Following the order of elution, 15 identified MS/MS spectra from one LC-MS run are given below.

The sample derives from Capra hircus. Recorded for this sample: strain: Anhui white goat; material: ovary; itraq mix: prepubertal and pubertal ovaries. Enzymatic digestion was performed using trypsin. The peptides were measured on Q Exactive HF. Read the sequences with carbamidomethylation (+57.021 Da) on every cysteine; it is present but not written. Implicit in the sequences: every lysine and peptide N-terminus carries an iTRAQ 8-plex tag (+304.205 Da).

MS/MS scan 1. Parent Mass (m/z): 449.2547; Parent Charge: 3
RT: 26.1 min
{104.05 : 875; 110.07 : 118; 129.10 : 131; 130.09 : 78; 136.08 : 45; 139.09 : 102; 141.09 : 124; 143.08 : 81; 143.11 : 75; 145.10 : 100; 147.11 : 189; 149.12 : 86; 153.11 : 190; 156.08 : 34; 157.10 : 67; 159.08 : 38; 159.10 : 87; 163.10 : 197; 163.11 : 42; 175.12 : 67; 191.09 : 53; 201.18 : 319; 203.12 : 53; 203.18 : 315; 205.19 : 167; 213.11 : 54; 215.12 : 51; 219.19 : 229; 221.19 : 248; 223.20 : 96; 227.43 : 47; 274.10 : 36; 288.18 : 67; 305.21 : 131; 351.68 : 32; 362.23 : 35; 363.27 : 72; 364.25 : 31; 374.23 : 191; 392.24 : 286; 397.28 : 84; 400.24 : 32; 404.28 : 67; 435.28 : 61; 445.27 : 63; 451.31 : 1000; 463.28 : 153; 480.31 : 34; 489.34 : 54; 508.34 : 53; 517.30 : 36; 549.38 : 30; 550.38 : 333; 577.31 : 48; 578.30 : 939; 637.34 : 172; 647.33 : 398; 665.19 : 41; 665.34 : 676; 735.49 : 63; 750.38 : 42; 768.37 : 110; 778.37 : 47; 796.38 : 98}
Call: SADSMVK [high, 99%]
Mass error: -8.2 ppm; Cleavages seen: 6 of 6; Order not fixed by the main ion series: none
Assigned peaks: immonium M (104.05), cleaved tag (305.21), a1 (364.25), b1 (392.24), a2 (435.28), b2-H2O (445.27), y1 (451.31), b2 (463.28), y2 (550.38), b3 (578.30), a4 (637.34), b4-H2O (647.33), b4 (665.34), b5-H2O (778.37), b5 (796.38)

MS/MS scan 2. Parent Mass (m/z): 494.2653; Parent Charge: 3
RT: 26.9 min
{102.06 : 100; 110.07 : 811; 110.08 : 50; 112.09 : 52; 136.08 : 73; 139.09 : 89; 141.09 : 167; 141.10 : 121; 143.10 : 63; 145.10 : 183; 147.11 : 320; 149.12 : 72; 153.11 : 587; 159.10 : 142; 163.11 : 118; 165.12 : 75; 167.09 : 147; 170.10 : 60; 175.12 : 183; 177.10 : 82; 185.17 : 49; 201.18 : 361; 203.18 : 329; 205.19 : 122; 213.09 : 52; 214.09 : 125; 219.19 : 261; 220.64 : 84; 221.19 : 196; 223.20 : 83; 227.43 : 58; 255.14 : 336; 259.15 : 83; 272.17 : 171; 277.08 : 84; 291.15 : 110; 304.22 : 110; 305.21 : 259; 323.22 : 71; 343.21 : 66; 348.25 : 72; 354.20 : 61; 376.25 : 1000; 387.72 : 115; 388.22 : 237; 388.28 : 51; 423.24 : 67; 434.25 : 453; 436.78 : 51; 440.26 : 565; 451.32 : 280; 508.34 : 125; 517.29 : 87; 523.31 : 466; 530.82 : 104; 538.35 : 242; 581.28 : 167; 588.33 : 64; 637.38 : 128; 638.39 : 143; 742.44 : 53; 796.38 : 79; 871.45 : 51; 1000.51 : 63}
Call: EM[Oxidation]ASGFSK [fairly high, 90%]
Mass error: -7.6 ppm; Cleavages seen: 6 of 7; Order not fixed by the main ion series: A3-S4
Assigned peaks: immonium E (102.06), cleaved tag (305.21), y3^2 (343.21), b1 (434.25), y1 (451.32), b2-CH4SO (517.29), y2 (538.35), b2 (581.28), y4 (742.44), b5 (796.38)

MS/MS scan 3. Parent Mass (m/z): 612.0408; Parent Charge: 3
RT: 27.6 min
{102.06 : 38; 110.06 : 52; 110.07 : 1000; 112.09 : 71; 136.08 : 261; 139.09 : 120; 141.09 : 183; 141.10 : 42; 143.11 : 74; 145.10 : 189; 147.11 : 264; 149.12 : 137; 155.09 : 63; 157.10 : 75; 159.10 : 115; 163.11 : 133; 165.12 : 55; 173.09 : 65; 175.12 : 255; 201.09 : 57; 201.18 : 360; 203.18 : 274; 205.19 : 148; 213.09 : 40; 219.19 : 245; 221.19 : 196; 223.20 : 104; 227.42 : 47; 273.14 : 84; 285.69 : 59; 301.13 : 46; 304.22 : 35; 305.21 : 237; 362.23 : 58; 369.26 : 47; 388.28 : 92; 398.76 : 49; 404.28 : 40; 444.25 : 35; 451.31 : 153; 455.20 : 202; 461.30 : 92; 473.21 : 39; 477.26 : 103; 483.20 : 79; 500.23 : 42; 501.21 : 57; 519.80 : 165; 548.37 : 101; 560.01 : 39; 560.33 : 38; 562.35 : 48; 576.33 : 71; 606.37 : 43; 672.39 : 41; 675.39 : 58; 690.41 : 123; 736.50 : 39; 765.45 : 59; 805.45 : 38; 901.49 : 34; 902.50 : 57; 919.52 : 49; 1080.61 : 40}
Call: KGEDVLGPVRR [fairly high, 90%]
Mass error: -2.2 ppm; Cleavages seen: 3 of 10; Order not fixed by the main ion series: G2-D4, V5-R10
Assigned peaks: immonium E (102.06), immonium R-NH3 (112.09), y1 (175.12), b1^2 (369.26), y7^2 (398.76), b4^2 (519.80), b5-H2O^2 (560.33), precursor-NH3^3 (606.37)

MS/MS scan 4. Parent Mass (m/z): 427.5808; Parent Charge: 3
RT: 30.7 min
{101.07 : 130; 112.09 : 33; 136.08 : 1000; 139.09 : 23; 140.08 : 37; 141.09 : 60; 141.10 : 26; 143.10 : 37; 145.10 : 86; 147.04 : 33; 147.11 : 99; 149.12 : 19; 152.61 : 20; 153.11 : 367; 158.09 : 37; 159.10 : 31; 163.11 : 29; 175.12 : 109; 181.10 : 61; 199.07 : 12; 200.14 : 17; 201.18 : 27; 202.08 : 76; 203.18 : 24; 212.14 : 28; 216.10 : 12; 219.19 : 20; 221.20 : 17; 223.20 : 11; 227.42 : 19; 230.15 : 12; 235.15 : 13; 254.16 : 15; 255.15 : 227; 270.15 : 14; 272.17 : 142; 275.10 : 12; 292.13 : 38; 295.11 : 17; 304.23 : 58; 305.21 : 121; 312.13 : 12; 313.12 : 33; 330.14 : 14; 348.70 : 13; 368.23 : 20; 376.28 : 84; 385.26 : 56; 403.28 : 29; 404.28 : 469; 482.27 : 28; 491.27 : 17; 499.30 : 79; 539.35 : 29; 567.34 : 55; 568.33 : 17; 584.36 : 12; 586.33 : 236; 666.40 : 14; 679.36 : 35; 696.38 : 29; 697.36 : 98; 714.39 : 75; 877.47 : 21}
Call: VYQSNLPR [high, 99%]
Mass error: +1.1 ppm; Cleavages seen: 7 of 7; Order not fixed by the main ion series: none
Assigned peaks: immonium Q (101.07), immonium R-NH3 (112.09), immonium Y (136.08), y1-NH3 (158.09), y1 (175.12), int(SN) (202.08), int(QS) (216.10), y2-H2O (254.16), y2-NH3 (255.15), y2 (272.17), int(YQ) (292.13), int(QSN) (330.14), y6-H2O^2 (348.70), y3-NH3 (368.23), a1 (376.28), y3 (385.26), b1 (404.28), y4-NH3 (482.27), y4 (499.30), a2 (539.35), b2 (567.34), y5 (586.33), y6-H2O (696.38), y6-NH3 (697.36), y6 (714.39)

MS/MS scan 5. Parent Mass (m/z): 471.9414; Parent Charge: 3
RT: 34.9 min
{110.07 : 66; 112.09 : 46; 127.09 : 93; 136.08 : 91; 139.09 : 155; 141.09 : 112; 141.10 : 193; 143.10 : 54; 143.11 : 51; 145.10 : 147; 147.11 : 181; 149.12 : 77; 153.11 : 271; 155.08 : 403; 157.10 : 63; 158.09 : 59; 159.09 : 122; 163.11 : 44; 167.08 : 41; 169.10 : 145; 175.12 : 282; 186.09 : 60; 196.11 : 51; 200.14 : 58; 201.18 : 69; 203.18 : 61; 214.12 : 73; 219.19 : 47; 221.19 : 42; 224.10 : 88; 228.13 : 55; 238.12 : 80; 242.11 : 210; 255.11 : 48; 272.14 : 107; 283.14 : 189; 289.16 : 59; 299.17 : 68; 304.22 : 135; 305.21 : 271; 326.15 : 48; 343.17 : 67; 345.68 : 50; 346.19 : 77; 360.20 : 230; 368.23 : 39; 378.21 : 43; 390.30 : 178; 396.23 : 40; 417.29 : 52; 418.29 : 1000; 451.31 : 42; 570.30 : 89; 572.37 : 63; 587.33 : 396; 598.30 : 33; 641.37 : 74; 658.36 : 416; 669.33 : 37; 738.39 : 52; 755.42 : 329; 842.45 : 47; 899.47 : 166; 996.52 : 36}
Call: IPGSPANLANR [high, 99%]
Mass error: -1.3 ppm; Cleavages seen: 9 of 10; Order not fixed by the main ion series: N7-L8
Assigned peaks: immonium R-NH3 (112.09), int(PG-CO) (127.09), int(PG) (155.08), y1-NH3 (158.09), int(PA) (169.10), y1 (175.12), int(AN) (186.09), int(NL-CO) (200.14), int(PGS-H2O) (224.10), int(NL) (228.13), int(PGS) (242.11), y2-NH3 (272.14), int(PAN) (283.14), y2 (289.16), int(ANL) (299.17), y3-NH3 (343.17), y3 (360.20), y7^2 (378.21), int(PANL) (396.23), b1 (418.29), y5-NH3 (570.30), b3 (572.37), y5 (587.33), y6 (658.36), y7-NH3 (738.39), y7 (755.42), y8 (842.45), y9 (899.47), y10 (996.52)

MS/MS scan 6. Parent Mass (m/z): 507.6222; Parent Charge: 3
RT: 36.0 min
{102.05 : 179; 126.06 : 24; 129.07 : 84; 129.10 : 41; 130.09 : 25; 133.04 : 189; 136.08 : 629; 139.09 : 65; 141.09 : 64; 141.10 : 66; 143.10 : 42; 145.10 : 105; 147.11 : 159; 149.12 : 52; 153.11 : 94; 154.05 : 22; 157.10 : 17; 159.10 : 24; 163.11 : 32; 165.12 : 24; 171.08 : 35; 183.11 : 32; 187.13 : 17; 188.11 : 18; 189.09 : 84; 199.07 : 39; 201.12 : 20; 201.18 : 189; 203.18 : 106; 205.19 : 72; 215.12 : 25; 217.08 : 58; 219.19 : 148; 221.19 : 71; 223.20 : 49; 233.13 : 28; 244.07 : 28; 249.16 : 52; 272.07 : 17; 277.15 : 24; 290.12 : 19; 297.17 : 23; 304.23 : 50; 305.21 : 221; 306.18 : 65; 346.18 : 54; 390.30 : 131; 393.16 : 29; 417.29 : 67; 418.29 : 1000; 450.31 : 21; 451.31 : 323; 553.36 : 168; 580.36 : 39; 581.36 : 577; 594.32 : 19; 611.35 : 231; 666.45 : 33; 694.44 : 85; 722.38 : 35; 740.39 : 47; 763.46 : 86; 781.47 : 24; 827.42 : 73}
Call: IYLSECK [high, 99%]
Mass error: -5.4 ppm; Cleavages seen: 6 of 6; Order not fixed by the main ion series: none
Assigned peaks: immonium E (102.05), immonium C(cam) (133.04), immonium Y (136.08), int(SE-CO) (189.09), int(SE-H2O) (199.07), int(SE) (217.08), int(YL-CO) (249.16), int(YL) (277.15), cleaved tag (305.21), y2^2 (306.18), a1 (390.30), b1 (418.29), y1 (451.31), a2 (553.36), b2 (581.36), y2-NH3 (594.32), y2 (611.35), a3 (666.45), b3 (694.44), y3-H2O (722.38), y3 (740.39), b4-H2O (763.46), b4 (781.47), y4 (827.42)

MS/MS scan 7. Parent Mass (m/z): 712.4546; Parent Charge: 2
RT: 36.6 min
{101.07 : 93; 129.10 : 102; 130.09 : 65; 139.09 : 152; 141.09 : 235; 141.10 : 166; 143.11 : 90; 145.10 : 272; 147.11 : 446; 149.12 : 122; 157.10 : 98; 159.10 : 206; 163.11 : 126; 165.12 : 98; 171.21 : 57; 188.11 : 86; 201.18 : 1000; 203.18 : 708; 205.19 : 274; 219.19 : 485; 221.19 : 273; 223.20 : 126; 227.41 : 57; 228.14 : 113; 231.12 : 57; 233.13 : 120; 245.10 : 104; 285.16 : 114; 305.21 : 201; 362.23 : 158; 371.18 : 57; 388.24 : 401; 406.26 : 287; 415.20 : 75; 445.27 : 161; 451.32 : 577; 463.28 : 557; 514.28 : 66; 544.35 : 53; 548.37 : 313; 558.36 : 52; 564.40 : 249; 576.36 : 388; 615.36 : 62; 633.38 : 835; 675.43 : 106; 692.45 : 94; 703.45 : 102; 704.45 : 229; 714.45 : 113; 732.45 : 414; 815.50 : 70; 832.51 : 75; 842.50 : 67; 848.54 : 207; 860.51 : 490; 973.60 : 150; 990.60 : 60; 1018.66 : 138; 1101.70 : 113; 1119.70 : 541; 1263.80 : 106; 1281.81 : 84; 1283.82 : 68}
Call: TGIGVQLK [high, 99%]
Mass error: -5.1 ppm; Cleavages seen: 7 of 7; Order not fixed by the main ion series: none
Assigned peaks: immonium Q (101.07), int(GIG) (228.14), b1 (406.26), b2-H2O (445.27), y1 (451.32), b2 (463.28), a3 (548.37), b3-H2O (558.36), y2 (564.40), b3 (576.36), b4-H2O (615.36), b4 (633.38), y3-NH3 (675.43), y3 (692.45), precursor-H2O^2 (703.45), b5-H2O (714.45), b5 (732.45), a6 (832.51), b6-H2O (842.50), y5 (848.54), b6 (860.51), b7 (973.60), y7 (1018.66)

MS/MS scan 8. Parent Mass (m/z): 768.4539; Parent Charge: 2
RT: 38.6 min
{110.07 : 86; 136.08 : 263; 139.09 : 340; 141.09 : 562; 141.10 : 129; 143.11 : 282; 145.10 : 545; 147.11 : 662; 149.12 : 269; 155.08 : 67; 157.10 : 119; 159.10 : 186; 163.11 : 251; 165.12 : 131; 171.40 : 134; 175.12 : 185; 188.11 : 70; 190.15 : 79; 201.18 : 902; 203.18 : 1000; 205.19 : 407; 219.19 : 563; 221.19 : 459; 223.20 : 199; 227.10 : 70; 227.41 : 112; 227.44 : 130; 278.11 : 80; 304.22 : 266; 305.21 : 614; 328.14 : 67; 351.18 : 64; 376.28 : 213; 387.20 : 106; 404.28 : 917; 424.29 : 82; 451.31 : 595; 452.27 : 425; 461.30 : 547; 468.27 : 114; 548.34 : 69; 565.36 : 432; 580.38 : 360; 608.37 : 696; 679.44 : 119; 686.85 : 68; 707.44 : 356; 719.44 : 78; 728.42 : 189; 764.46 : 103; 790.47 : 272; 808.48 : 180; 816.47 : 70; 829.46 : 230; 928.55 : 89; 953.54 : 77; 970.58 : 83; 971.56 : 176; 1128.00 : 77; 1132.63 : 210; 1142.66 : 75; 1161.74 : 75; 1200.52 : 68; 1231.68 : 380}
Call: VGFVTYNK [high, 99%]
Mass error: -2.4 ppm; Cleavages seen: 7 of 7; Order not fixed by the main ion series: none
Assigned peaks: immonium Y (136.08), cleaved tag (305.21), a1 (376.28), b1 (404.28), y1 (451.31), b2 (461.30), y2-NH3 (548.34), y2 (565.36), a3 (580.38), b3 (608.37), a4 (679.44), b4 (707.44), y3 (728.42), b5-H2O (790.47), b5 (808.48), y4 (829.46), y5 (928.55), b6-H2O (953.54), b6 (971.56), y7 (1132.63)

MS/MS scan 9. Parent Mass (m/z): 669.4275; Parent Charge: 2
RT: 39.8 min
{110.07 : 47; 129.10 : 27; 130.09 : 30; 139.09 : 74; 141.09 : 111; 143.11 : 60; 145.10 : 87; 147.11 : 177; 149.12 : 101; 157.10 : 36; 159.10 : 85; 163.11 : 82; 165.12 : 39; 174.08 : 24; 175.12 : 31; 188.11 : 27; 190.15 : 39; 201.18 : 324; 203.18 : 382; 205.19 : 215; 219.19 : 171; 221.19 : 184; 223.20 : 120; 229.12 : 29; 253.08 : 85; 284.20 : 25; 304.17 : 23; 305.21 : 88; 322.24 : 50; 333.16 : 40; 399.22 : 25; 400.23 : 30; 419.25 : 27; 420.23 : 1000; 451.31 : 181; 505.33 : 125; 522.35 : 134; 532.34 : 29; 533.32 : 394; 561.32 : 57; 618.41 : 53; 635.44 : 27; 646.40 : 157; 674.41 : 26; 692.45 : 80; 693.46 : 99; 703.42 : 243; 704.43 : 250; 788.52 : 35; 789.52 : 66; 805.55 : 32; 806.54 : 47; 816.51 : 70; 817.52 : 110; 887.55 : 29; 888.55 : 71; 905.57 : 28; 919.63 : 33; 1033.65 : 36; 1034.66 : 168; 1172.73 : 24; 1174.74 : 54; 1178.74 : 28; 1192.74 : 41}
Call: DLIGIAK [high, 99%]
Mass error: -10.1 ppm; Cleavages seen: 6 of 6; Order not fixed by the main ion series: none
Assigned peaks: cleaved tag (305.21), b1 (420.23), y1 (451.31), a2 (505.33), y2 (522.35), b2 (533.32), a3 (618.41), y3 (635.44), b3 (646.40), y4 (692.45), b4 (703.42), y5-NH3 (788.52), y5 (805.55), b5 (816.51), b6 (887.55)

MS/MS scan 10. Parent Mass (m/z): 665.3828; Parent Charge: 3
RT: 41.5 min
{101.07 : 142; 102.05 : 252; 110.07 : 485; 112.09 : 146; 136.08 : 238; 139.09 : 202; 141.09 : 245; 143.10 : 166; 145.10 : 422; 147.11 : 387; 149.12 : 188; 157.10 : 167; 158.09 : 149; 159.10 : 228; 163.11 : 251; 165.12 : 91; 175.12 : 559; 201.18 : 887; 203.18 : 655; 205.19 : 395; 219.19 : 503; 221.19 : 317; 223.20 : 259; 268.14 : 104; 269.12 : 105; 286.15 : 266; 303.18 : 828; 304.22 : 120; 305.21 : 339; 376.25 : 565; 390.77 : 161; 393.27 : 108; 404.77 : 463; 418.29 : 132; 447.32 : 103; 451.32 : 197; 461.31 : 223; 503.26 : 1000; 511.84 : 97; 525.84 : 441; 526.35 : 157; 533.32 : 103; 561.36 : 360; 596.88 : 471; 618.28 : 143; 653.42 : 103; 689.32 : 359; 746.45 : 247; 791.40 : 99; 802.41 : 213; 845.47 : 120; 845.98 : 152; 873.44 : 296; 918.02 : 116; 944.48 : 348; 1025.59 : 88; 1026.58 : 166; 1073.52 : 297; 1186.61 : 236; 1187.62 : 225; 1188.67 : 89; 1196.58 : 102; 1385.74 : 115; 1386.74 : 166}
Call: AKLEAAIADAEQR [high, 99%]
Mass error: -7.6 ppm; Cleavages seen: 11 of 12; Order not fixed by the main ion series: A10-E11
Assigned peaks: immonium Q (101.07), immonium E (102.05), immonium R-NH3 (112.09), y1-NH3 (158.09), y1 (175.12), y2-NH3 (286.15), y2 (303.18), b1 (376.25), b2^2 (404.77), y4 (503.26), b4^2 (525.84), b5^2 (561.36), b6^2 (596.88), y5 (618.28), b7^2 (653.42), y6 (689.32), b9^2 (746.45), y7 (802.41), y8 (873.44), y9 (944.48), y10 (1073.52), y11 (1186.61)

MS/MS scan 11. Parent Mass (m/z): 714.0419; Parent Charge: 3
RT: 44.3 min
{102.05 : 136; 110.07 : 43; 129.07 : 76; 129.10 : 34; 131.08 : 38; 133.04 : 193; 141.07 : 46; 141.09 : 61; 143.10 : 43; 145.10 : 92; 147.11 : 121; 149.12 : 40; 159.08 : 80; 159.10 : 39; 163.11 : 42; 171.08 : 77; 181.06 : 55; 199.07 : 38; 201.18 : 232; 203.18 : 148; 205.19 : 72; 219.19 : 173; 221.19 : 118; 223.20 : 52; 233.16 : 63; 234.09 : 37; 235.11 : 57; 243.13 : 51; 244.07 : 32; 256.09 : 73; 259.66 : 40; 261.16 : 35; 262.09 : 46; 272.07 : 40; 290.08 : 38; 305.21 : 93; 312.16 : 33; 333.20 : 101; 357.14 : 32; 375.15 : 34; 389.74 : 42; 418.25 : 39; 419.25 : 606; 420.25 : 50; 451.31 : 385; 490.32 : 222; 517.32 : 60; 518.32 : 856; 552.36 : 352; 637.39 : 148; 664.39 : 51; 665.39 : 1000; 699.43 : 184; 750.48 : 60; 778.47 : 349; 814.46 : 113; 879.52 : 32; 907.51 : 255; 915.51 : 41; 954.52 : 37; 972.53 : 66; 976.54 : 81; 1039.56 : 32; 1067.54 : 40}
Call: NVFIECTGTDFTK [high, 99%]
Mass error: -4.3 ppm; Cleavages seen: 12 of 12; Order not fixed by the main ion series: none
Assigned peaks: immonium E (102.05), int(TG-CO) (131.08), immonium C(cam) (133.04), int(TG-H2O) (141.07), int(TG) (159.08), int(FI-CO) (233.16), int(IE) (243.13), int(FI) (261.16), int(EC-H2O) (272.07), int(EC) (290.08), cleaved tag (305.21), b1 (419.25), y1 (451.31), a2 (490.32), b2 (518.32), y2 (552.36), a3 (637.39), b3 (665.39), y3 (699.43), b4 (778.47), y4 (814.46), a5 (879.52), b5 (907.51), y5 (915.51), y6-H2O (954.52), y6 (972.53), b6 (1067.54)

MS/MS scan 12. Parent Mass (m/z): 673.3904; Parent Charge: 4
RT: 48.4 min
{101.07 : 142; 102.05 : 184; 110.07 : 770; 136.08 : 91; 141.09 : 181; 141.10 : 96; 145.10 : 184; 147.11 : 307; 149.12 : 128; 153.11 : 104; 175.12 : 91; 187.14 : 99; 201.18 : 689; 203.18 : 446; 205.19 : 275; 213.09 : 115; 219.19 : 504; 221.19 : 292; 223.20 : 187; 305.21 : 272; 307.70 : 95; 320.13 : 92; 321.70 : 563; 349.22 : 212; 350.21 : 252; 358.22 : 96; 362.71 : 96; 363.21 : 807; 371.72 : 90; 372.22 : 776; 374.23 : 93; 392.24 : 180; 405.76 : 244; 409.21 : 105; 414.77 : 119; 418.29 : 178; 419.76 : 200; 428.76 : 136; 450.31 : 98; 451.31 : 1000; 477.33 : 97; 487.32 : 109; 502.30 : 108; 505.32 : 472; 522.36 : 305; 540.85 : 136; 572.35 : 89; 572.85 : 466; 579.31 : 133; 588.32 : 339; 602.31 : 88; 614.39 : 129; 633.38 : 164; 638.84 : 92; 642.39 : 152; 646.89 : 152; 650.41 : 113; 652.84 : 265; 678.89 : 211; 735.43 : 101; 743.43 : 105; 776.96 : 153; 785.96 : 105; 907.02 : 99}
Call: LM[Oxidation]FKPDLTLEEVQAK [high, 99%]
Mass error: -6.2 ppm; Cleavages seen: 9 of 14; Order not fixed by the main ion series: M2-K4, P5-D6, L9-E10, E11-V12
Assigned peaks: immonium Q (101.07), immonium E (102.05), cleaved tag (305.21), b1 (418.29), y1 (451.31), y2-NH3 (505.32), y2 (522.36), b4^2 (572.85), y3-NH3 (633.38), y3 (650.41), b6^2 (678.89), b7^2 (735.43), b8-H2O^2 (776.96), b8^2 (785.96), b10^2 (907.02)

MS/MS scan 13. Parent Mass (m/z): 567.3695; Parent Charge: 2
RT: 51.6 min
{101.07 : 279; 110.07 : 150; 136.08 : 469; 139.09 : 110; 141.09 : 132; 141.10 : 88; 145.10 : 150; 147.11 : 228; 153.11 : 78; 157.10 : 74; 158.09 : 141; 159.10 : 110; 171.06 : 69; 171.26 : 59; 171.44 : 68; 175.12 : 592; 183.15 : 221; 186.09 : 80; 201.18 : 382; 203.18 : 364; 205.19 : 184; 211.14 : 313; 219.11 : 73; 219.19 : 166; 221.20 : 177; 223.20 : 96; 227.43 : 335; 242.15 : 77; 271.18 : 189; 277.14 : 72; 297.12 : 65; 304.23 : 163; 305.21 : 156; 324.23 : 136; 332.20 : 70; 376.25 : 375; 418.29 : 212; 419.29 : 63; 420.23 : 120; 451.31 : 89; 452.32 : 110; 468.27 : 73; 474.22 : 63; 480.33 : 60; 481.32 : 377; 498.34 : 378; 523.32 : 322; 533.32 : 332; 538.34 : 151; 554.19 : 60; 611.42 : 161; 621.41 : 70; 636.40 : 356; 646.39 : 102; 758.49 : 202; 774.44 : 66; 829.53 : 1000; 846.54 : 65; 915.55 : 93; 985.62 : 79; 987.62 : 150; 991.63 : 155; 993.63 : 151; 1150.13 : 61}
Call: AFLPLIR [fairly high, 90%]
Mass error: -2.7 ppm; Cleavages seen: 5 of 6; Order not fixed by the main ion series: P4-L5
Assigned peaks: y1-NH3 (158.09), y1 (175.12), y2-NH3 (271.18), cleaved tag (305.21), int(LPL) (324.23), b1 (376.25), y4-H2O (480.33), y4-NH3 (481.32), y4 (498.34), b2 (523.32), y5 (611.42), b3 (636.40), y6 (758.49), b5 (846.54)

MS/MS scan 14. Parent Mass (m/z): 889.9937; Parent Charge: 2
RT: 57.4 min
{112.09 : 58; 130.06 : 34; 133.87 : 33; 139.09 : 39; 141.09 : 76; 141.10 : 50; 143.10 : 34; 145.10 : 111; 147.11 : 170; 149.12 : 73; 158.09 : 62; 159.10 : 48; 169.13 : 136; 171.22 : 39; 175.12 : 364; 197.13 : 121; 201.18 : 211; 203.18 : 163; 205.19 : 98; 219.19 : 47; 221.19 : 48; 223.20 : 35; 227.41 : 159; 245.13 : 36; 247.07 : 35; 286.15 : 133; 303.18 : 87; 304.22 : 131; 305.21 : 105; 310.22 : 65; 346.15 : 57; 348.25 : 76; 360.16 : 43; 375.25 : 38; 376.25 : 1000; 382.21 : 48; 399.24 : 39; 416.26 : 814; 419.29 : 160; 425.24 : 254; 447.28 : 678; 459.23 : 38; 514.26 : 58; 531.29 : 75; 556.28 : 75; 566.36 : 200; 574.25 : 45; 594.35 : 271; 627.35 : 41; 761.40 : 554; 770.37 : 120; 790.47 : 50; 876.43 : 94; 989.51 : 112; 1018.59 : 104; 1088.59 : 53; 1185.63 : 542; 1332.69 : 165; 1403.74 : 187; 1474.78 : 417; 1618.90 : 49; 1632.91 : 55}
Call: AAFPVLDMVDLQR [high, 99%]
Mass error: +1.4 ppm; Cleavages seen: 11 of 12; Order not fixed by the main ion series: M8-V9
Assigned peaks: immonium R-NH3 (112.09), y1-NH3 (158.09), int(PV-CO) (169.13), y1 (175.12), int(PV) (197.13), int(FP) (245.13), int(DM) (247.07), y2-NH3 (286.15), y2 (303.18), int(PVL) (310.22), a1 (348.25), int(LDM) (360.16), b1 (376.25), y3-NH3 (399.24), y3 (416.26), a2 (419.29), int(PVLD) (425.24), b2 (447.28), int(VLDM) (459.23), y4-NH3 (514.26), y4 (531.29), int(PVLDM) (556.28), a3 (566.36), b3 (594.35), y6 (761.40), b5 (790.47), y7 (876.43), y8 (989.51), b7 (1018.59), y9 (1088.59), y10 (1185.63), y11 (1332.69), y12 (1403.74)

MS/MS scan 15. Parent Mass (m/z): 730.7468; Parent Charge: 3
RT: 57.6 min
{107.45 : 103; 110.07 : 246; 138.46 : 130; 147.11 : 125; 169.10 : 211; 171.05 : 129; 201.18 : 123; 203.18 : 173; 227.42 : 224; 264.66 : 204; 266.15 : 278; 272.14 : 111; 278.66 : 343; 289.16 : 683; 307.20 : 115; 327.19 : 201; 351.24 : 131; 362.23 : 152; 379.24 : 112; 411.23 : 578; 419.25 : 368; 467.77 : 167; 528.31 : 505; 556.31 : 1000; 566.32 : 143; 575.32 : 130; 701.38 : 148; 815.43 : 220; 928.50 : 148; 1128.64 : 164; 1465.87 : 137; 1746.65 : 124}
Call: GGHPPAIQSLLNLLADNR [high, 99%]
Mass error: -1.7 ppm; Cleavages seen: 11 of 17; Order not fixed by the main ion series: P5-A6, L13-D16, N17-R18
Assigned peaks: immonium H (110.07), int(PA) (169.10), int(PPA) (266.15), y2-NH3 (272.14), b3^2 (278.66), y2 (289.16), b4^2 (327.19), b1 (362.23), b6^2 (411.23), b2 (419.25), b7^2 (467.77), a3 (528.31), b3 (556.31), b9-H2O^2 (566.32), b9^2 (575.32), y6 (701.38), y7 (815.43), y10 (1128.64)